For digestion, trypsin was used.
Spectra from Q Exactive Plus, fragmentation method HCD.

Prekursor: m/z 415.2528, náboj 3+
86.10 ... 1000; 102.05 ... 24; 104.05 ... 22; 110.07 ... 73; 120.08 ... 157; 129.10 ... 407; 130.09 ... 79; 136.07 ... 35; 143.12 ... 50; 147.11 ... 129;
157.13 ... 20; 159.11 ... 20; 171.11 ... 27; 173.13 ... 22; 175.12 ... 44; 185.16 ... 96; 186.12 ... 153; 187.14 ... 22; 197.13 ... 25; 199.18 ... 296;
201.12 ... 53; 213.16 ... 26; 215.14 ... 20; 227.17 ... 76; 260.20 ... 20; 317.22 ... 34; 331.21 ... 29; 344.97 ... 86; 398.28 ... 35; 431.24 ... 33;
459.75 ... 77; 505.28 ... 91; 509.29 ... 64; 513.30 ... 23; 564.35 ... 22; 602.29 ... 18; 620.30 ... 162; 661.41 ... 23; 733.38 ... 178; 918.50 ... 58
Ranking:
- LLVGKLN[Deamidated]GMGLK (confidence 0.99)
Matched intensity: 82%
Bond coverage: 9 of 11
Residues the ladder does not order: G8-M9
Peak annotations:
86.10: immonium L/I
104.05: immonium M
129.10: y1-H2O
130.09: y1-NH3
143.12: internal GL-CO
147.11: y1
159.11: y3++
171.11: internal GL
185.16: internal LV-CO
186.12: internal GK
199.18: a2
213.16: internal LV
227.17: b2
260.20: y2
317.22: y3
398.28: internal LVGK
431.24: y8++
459.75: y9++
505.28: y5
509.29: y10++
620.30: y6
733.38: y7
918.50: y9